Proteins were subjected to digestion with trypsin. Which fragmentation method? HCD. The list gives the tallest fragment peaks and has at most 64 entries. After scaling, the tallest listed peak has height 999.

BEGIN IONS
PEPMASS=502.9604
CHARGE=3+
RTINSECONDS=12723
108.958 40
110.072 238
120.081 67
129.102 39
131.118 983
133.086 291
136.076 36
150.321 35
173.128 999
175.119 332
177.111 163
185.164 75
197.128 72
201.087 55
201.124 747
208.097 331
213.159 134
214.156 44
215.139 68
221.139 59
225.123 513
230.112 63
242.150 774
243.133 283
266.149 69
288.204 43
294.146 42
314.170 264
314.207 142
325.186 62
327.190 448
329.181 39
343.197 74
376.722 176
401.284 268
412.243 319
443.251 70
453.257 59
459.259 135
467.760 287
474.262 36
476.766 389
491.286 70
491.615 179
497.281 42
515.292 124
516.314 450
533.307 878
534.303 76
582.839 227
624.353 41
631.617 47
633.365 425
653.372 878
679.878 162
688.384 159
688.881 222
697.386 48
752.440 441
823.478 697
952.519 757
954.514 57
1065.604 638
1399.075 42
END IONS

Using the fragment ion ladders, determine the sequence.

The neutral mass is 1505.859 Da for the 3+ precursor at m/z 502.9604.

Series: y; read from: C-terminus; start: water plus a proton (19.018):
y1 175.119: +156.101 = R
y2 288.204: +113.085 = L/I
y3 401.284: +113.080 = L/I
y4 516.314: +115.030 = D
y5 653.372: +137.058 = H
y6 752.440: +99.068 = V
y7 823.478: +71.038 = A
y8 952.519: +129.041 = E
y9 1065.604: +113.085 = L/I
The last y ion falls 441.26 short of MH+, which corresponds to residues not identified by this step

b series from the N-terminal end, starting value H+ (1.007):
b2 242.150: +241.143 = possibly L/I + Q (order not shown)
b3 343.197: +101.047 = T

From b 343.197, y 1065.604 and the neutral mass: 99.07 = V

From these steps alone: {241.143}TVLEAVHDLLR. I and L are not distinguished.

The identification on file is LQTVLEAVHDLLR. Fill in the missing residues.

241.143: LQ, 241.143 by calculation
Peptide mass: 1505.857 Da (calculated).

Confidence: confident
Identified fragments:
110.072: Imm-H
173.128: internal-TV-CO
175.119: y(1)
185.164: internal-VL-CO
201.087: internal-EA
201.124: internal-TV
213.159: internal-VL
214.156: a(2)
215.139: internal-LE-CO
225.123: b(2)-NH3
230.112: internal-QT
242.150: b(2)
243.133: internal-LE
288.204: y(2)
314.170: internal-LEA
314.207: internal-TVL
325.186: b(3)-H2O
327.190: y(5)²⁺
329.181: internal-QTV
343.197: b(3)
376.722: y(6)²⁺
401.284: y(3)
412.243: y(7)²⁺
443.251: internal-TVLE
467.760: y(8)-H2O²⁺
476.766: y(8)²⁺
497.281: prec-NH3³⁺
516.314: y(4)
533.307: y(9)²⁺
582.839: y(10)²⁺
624.353: y(11)-H2O²⁺
633.365: y(11)²⁺
653.372: y(5)
688.384: y(12)-H2O²⁺
688.881: y(12)-NH3²⁺
697.386: y(12)²⁺
752.440: y(6)
823.478: y(7)
952.519: y(8)
1065.604: y(9)